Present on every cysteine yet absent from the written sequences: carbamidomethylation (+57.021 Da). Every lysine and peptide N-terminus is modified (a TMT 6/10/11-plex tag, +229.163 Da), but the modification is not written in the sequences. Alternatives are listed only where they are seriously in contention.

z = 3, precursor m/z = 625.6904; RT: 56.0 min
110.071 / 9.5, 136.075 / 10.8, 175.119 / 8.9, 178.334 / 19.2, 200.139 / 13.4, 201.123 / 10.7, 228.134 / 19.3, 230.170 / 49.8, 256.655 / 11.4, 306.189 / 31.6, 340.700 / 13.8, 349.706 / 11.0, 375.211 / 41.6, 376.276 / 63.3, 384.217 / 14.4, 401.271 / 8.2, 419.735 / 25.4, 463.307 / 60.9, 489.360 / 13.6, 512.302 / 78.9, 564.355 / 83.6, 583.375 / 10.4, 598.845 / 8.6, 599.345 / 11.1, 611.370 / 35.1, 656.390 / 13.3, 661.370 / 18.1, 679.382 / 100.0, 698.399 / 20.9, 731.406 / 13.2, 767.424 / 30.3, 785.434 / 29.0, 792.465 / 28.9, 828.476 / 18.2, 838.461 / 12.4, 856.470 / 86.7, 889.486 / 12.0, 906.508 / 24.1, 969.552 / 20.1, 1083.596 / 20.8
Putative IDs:
1) GPQVSSALNLDTSK (0.99)
Modifications: only the fixed ones
Formula: C75[13C]8H141N19[15N]2O27
Precursor mass error: -1.1 ppm
Protein's organism: Homo sapiens
Order not fixed by the main ion series: G1-Q3
Interpreted peaks: int(QV-28) = 200.139 | int(QV) = 228.134 | tag ion = 230.170 | y1 = 376.276 | y2 = 463.307 | b3 = 512.302 | y3 = 564.355 | a4 = 583.375 | b4 = 611.370 | y4-18 = 661.370 | y4 = 679.382 | b5 = 698.399 | b6-18 = 767.424 | b6 = 785.434 | y5 = 792.465 | a7 = 828.476 | b7-18 = 838.461 | b7 = 856.470 | y6-17 = 889.486 | y6 = 906.508 | b8 = 969.552 | b9 = 1083.596

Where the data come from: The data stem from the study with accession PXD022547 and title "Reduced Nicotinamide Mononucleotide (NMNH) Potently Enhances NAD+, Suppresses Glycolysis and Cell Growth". Sample species: Homo sapiens. Sample conditions: material: cultured cells. Enzyme used for proteolysis: trypsin. Acquired on Orbitrap Fusion Lumos with HCD.